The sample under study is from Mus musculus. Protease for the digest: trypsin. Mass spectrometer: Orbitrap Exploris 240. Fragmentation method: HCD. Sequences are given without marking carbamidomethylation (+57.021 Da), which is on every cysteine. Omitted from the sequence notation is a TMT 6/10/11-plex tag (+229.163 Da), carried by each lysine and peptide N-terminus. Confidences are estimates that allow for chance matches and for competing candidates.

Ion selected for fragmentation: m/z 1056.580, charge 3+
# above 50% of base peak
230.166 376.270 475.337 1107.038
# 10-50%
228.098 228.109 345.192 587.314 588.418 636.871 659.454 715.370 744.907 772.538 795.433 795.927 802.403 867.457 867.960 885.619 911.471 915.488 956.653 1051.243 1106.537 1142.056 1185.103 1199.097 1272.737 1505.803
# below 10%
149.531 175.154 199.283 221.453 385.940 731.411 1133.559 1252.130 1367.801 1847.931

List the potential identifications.
DIEQSIKSETSGSFEDALLAIVK (99%)

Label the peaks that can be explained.
376.270 is y1, 475.337 is y2, 588.418 is y3, 659.454 is y4, 772.538 is y5, 885.619 is y6, 956.653 is y7, 345.192 is b1, 587.314 is b3, 715.370 is b4, 802.403 is b5, 915.488 is b6, 1272.737 is b7, 636.871 is b7++, 744.907 is b9++, 795.433 is b10++, 867.457 is b12++, 1106.537 is b16++, 1142.056 is b17++, 230.166 is whole tag, 795.927 is b10++ isotope, 867.960 is b12++ isotope, 1107.038 is b16++ isotope